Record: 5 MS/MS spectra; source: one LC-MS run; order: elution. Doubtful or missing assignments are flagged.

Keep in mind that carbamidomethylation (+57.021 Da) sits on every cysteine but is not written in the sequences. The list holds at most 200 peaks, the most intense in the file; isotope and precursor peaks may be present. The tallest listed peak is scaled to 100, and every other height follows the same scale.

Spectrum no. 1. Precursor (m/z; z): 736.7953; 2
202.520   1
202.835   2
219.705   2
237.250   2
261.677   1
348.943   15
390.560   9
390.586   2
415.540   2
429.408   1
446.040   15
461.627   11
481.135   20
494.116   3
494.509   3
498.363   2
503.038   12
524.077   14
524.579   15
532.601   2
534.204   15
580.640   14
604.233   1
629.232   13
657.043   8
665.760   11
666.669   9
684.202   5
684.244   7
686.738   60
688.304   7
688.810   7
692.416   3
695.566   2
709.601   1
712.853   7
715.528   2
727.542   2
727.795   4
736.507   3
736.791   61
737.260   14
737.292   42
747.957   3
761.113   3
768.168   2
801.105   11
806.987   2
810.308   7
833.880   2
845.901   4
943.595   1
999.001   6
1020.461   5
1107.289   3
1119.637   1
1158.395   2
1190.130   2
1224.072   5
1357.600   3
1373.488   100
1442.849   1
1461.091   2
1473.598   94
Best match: no confident match

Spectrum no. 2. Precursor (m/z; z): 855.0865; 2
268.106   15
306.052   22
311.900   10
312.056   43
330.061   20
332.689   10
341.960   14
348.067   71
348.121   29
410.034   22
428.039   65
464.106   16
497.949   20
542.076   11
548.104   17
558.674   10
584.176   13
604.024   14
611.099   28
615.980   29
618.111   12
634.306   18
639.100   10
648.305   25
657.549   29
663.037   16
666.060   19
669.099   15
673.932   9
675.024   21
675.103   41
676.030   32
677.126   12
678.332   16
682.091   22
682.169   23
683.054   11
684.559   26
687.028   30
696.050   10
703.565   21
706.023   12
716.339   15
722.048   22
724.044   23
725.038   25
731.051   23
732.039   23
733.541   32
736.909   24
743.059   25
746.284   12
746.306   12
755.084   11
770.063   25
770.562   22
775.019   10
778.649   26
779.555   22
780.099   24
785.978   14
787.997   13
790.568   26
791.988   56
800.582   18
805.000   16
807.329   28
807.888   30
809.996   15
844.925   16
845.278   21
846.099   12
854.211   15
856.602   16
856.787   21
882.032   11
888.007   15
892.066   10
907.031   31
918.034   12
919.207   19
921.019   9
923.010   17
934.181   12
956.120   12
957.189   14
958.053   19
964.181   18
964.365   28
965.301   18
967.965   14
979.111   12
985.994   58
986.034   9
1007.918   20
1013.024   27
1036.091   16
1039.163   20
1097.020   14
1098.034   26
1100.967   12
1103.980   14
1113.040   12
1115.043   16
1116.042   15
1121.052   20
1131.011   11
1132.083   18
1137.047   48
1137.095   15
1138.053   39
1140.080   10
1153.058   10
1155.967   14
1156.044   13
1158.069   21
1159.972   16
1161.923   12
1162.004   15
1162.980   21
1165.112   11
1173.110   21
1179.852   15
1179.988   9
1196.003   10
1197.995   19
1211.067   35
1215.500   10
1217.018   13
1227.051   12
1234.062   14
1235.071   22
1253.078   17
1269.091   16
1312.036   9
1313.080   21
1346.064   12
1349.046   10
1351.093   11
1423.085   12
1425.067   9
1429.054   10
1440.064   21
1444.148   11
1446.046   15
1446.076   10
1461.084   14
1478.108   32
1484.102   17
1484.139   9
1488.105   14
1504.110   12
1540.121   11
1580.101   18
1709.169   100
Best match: unidentified

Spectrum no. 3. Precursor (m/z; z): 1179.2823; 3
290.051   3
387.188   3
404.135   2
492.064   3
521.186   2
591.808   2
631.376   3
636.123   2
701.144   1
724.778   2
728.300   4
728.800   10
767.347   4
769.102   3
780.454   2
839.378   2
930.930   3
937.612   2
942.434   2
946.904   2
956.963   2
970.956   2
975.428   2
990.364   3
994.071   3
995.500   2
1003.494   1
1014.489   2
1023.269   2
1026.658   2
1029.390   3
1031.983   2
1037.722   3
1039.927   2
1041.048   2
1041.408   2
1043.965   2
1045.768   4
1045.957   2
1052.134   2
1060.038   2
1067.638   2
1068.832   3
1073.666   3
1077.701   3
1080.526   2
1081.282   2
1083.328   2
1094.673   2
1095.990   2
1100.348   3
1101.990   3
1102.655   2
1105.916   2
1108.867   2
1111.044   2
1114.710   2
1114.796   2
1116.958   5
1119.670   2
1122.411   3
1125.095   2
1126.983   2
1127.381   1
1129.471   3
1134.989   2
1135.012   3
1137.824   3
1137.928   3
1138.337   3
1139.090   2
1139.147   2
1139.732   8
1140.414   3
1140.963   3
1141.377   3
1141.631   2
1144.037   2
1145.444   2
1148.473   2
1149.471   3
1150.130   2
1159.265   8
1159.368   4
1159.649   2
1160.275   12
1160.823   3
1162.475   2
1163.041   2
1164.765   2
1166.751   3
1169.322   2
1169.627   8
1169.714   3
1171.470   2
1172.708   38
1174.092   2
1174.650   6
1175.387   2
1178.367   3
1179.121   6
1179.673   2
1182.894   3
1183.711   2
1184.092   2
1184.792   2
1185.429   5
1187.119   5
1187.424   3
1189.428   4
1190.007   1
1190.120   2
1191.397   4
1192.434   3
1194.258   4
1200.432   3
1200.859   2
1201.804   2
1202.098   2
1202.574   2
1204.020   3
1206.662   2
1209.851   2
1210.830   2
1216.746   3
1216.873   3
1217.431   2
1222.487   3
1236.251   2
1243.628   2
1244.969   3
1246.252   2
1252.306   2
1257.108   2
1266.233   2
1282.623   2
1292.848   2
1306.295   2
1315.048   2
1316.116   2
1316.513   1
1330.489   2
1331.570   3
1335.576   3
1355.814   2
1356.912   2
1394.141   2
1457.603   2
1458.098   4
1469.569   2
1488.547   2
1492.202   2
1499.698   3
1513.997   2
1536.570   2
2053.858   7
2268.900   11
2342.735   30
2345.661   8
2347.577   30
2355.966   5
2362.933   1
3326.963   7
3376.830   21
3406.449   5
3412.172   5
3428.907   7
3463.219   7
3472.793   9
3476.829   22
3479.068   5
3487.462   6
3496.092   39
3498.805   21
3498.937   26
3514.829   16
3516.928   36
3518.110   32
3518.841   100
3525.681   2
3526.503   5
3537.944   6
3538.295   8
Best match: no peptide assigned

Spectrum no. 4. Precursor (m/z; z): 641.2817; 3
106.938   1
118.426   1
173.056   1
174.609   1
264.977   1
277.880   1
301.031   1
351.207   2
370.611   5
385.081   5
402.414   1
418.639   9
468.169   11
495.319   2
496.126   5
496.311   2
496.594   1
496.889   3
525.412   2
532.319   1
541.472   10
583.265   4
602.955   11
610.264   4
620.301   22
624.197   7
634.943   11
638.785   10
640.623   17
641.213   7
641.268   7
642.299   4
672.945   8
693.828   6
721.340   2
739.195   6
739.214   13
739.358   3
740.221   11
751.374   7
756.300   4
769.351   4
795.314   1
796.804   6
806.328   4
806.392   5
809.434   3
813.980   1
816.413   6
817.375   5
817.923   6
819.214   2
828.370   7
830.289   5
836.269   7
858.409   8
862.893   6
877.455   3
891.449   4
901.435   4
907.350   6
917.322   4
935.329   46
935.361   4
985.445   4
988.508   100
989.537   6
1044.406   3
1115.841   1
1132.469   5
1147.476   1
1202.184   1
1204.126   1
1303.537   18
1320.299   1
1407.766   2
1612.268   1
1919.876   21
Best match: unassigned

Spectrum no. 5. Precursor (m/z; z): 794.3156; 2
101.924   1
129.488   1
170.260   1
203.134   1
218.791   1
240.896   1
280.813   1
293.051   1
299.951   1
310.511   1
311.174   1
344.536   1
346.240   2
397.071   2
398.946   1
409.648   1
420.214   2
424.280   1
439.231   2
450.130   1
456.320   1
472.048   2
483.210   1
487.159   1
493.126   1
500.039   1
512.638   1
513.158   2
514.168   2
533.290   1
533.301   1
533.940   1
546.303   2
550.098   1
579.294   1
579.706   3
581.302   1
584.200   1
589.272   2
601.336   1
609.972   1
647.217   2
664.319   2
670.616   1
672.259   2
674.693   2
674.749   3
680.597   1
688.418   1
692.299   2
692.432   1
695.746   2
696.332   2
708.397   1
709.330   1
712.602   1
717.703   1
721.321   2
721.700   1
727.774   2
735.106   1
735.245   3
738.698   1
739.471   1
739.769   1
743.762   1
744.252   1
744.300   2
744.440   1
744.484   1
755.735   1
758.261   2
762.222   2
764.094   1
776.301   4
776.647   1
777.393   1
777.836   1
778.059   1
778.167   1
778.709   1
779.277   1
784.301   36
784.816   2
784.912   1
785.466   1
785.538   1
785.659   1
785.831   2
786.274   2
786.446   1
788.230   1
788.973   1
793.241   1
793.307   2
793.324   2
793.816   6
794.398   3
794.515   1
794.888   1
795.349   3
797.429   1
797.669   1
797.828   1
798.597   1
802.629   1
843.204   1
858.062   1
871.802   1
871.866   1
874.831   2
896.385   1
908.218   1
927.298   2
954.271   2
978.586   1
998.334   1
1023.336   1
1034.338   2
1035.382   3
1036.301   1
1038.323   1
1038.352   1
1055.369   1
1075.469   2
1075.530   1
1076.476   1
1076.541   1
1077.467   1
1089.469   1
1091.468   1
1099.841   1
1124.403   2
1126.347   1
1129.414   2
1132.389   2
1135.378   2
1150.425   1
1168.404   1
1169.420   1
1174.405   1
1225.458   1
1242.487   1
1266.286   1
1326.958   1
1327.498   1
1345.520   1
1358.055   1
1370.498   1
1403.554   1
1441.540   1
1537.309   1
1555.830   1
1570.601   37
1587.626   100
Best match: no confident match

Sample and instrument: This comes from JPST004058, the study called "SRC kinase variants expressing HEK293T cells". Species sampled: Homo sapiens. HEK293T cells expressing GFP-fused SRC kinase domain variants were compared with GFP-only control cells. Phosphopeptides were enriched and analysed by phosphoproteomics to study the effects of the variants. Sample details: strain: HEK293T; material: cell lysate; extract: TiO2 phosphopeptide enrichment. Peptides were generated by digestion with trypsin.